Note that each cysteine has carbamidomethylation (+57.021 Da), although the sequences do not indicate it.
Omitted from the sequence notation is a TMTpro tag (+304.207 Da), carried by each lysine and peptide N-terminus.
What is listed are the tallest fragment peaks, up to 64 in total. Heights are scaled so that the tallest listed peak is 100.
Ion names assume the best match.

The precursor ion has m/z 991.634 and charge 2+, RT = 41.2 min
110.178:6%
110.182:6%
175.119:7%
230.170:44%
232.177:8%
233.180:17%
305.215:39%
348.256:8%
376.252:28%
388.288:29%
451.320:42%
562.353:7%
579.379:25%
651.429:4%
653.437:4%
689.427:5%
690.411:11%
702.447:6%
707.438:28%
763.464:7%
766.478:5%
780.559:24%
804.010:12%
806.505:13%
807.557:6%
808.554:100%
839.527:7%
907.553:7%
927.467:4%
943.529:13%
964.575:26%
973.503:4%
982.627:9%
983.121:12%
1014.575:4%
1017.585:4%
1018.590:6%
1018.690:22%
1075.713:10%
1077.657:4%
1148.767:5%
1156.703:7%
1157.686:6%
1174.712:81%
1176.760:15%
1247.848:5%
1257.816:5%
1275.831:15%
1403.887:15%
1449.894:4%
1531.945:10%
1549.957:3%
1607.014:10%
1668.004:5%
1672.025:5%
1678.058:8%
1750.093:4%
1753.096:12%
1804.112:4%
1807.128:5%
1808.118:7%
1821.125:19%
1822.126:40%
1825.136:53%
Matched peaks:
451.320  y1+
579.379  y2+
707.438  y3+
806.505  y4+
907.553  y5+
964.575  y6+
1077.657  y7+
1174.712  y8+
1607.014  y9+
804.010  y9++
376.252  b1+
808.554  b2+
1018.690  b4+
1075.713  b5+
1176.760  b6+
1275.831  b7+
1403.887  b8+
702.447  b8++
1531.945  b9+
766.478  b9++
562.353  y2-NH3+
689.427  y3-H2O+
690.411  y3-NH3+
1156.703  y8-H2O+
1157.686  y8-NH3+
1257.816  b7-H2O+
348.256  a1+
780.559  a2+
1148.767  a6+
982.627  prec-H2O++
983.121  prec-NH3++
305.215  tag ion
Candidate: AKPLGTVQQK
Est. probability: 99%
Share of listed intensity explained: 63%; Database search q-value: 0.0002; Protein match: HEAT repeat-containing protein 1 (HEATR1, Q9H583); Residues: 1171-1180; Species: Homo sapiens; Stretches of unproven order: none

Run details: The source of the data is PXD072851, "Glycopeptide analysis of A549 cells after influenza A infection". Recorded for this sample: organism: Homo sapiens; influenza A virus; strain: A549; material: cells; fraction: F14. Digestion was done with trypsin. Peptides were fragmented with HCD.